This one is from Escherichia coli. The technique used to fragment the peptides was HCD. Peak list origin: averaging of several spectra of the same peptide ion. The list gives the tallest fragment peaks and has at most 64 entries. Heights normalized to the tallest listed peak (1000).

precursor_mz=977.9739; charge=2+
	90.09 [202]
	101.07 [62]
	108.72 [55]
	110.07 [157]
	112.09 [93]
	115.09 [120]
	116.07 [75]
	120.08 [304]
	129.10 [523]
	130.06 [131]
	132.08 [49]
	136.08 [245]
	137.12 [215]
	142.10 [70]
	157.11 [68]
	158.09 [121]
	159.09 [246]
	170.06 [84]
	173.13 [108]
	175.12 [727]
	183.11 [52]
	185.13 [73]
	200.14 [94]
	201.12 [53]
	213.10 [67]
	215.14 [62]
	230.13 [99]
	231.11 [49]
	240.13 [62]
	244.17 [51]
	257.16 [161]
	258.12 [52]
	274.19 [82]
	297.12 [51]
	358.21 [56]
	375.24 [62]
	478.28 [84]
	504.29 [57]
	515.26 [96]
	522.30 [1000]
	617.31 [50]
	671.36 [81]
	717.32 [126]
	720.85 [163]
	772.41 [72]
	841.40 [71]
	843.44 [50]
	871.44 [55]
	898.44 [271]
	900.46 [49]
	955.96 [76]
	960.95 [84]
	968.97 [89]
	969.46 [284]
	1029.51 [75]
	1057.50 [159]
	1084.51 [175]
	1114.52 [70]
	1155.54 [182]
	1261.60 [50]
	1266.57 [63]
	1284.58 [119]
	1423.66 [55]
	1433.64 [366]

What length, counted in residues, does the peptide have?
Peptide length = 17 residues.

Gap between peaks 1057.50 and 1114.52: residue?
The spacing comes out at 57.02. That corresponds to glycine (G), residue mass 57.02.

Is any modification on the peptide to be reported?
Negative.

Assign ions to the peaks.
522.30 is y4, 175.12 is y1, 1433.64 is b13, 120.08 is imm(F), 969.46 is parent-NH3^2, 898.44 is y8, 159.09 is imm(W), 1155.54 is y11, 1084.51 is y10, 720.85 is y13^2, 257.16 is y2-NH3, 1057.50 is b9, 717.32 is b13^2, 158.09 is y1-NH3, 1284.58 is y12, 173.13 is TV-CO internal, 230.13 is a2, 515.26 is b4, 200.14 is AK internal, 112.09 is imm(R-NH3), 968.97 is parent-H2O^2, 274.19 is y2, 671.36 is b5, 1029.51 is a9, 1114.52 is b10, 157.11 is y1-H2O, 1266.57 is y12-H2O, 375.24 is y3, 504.29 is y4-H2O, 358.21 is y3-NH3, 1423.66 is y13-NH3, 871.44 is b7, 201.12 is TV internal, 258.12 is b2, 183.11 is TV-H2O internal, 843.44 is a7, 1261.60 is b11

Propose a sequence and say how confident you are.
WAKEREAGEGFGDFTVR, near certain, 99%

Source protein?
Sulfite reductase [NADPH] hemoprotein beta-component (cysI, P17846), residues 538 to 554.